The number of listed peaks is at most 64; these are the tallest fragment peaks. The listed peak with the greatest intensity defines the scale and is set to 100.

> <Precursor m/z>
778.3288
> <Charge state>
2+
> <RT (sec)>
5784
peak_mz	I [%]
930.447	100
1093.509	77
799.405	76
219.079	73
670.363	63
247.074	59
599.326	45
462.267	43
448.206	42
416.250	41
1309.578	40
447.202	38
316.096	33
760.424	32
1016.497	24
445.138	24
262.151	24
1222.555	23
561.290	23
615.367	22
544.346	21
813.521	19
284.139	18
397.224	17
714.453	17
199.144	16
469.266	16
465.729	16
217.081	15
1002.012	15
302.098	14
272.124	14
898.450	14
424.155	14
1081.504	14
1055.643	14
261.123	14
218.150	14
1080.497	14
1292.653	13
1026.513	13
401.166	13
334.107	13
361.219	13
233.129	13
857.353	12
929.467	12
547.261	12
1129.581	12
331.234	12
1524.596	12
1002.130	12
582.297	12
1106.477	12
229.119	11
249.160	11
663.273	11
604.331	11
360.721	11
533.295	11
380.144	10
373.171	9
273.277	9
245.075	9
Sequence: DMSEYMEAHTVSR
Chance of being right: 99%
PTMs: none
Chemical formula: C63H98N18O24S2
Theoretical neutral mass: 1554.6443 Da
Bonds covered: 10 of 12
From protein: Probable chaperone protein ClpB 1 (clpB1, Q8KG79)
Residues: 206-218
Species: Chlorobaculum tepidum
Cleavage: one end was not made by the enzyme
Stretches of unproven order: D1-M2, S12-R13
Fragment annotation:
- y2 +SR, 262.15
- y3 +V, 361.22
- y4 +T, 462.27
- y5 +H, 599.33
- y6 +A, 670.36
- y7 +E, 799.41
- y8 +M, 930.45
- y8(2+), 465.73
- y9 +Y, 1093.51
- y9(2+), 547.26
- y10 +E, 1222.56
- y11 +S, 1309.58
- b2 +DM, 247.07
- b3 +S, 334.11
- y5-NH3, 582.30
- b3-H2O, 316.10
- b4-H2O, 445.14
- a2, 219.08
- internal SE, 217.08
- internal SEY, 380.14
- internal EYM, 424.16

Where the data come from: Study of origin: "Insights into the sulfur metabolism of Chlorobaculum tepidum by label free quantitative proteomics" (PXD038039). The sample was prepared from Chlorobaculum tepidum TLS. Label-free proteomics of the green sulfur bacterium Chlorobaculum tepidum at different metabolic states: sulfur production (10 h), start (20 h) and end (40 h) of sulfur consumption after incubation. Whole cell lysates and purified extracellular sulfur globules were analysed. The sample: material: whole cell lysate; time: 20 hours post incubation. Proteolysis was carried out with trypsin. Acquired with HCD fragmentation.